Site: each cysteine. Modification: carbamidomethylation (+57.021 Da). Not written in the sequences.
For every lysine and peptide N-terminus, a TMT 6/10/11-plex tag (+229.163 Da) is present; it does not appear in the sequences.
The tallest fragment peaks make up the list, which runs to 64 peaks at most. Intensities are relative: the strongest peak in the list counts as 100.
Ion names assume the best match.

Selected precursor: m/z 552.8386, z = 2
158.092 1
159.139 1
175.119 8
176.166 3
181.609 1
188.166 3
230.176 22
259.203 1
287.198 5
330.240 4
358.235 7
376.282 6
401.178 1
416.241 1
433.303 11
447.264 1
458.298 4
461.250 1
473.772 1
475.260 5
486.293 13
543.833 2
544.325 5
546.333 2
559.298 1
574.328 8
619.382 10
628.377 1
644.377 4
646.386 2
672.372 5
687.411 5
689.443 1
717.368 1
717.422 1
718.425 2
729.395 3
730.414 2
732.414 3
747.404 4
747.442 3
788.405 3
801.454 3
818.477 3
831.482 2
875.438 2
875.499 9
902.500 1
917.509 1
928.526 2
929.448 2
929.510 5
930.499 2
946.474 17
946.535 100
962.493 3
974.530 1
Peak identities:
175.119	y1 +R
574.328	y5
687.411	y6 +I
732.414	b5
831.482	b6 +V
158.092	y1-NH3
543.833	prec-H2O^2
544.325	prec-NH3^2
Rank 1: STISNVVR
Certainty: leaning
Not ruled out: none close
Precursor neutral mass: 1103.663 Da

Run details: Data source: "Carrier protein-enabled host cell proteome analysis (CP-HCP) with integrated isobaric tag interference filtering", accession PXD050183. Organism(s): Escherichia coli. Protein digestion was performed with trypsin. Mass spectrometer Orbitrap Fusion, fragmentation HCD.